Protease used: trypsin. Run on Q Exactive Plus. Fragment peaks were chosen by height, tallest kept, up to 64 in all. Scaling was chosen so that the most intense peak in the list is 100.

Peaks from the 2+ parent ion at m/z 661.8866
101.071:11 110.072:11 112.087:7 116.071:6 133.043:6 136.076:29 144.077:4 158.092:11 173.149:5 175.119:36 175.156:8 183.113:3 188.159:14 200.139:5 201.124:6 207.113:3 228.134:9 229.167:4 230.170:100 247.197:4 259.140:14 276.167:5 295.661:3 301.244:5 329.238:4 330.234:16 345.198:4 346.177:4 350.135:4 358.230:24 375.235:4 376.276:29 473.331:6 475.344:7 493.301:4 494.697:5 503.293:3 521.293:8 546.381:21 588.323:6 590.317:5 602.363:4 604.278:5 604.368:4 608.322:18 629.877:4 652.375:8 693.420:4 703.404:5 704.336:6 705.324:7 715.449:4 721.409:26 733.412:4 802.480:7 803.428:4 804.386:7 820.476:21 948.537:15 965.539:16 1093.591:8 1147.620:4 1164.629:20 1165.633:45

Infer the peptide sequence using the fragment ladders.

Neutral mass 1321.759 Da (precursor m/z 661.8866, 2+).

Stepping through the y ions from the C-terminus, beginning from water plus a proton (19.018):
y1 175.119: +156.101 = R
y2 276.167: +101.048 = T
y3 375.235: +99.068 = V
y4 503.293: +128.058 = Q
y5 602.363: +99.070 = V
y6 715.449: +113.086 = L/I
y7 802.480: +87.031 = S
y8 965.539: +163.059 = Y
Difference between MH+ and the last y ion: 357.23 = Q with the terminal +229.16

b series, read from the N-terminus, beginning at a proton (1.007):
b1 358.230: +357.223 = Q with the terminal +229.16
b2 521.293: +163.063 = Y
b3 608.322: +87.029 = S
b4 721.409: +113.087 = L/I
b5 820.476: +99.067 = V
b6 948.537: +128.061 = Q
Between the last b ion and the whole peptide (MH+ - H2O): 356.22 = an unassigned stretch

The peptide in the match is (+229.16)-QYSLVQVTR, at 1321.756 Da by calculation. The ladders do not distinguish L from I.

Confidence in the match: almost certain, 99%
Peak identities: 101.071: immonium Q, 112.087: immonium R-NH3, 136.076: immonium Y, 158.092: y(1)-NH3, 175.119: y(1), 230.170: cleaved tag, 259.140: y(2)-NH3, 276.167: y(2), 330.234: a(1), 358.230: b(1), 375.235: y(3), 493.301: a(2), 503.293: y(4), 521.293: b(2), 590.317: b(3)-H2O, 602.363: y(5), 608.322: b(3), 703.404: b(4)-H2O, 715.449: y(6), 721.409: b(4), 802.480: y(7), 820.476: b(5), 948.537: b(6), 965.539: y(8)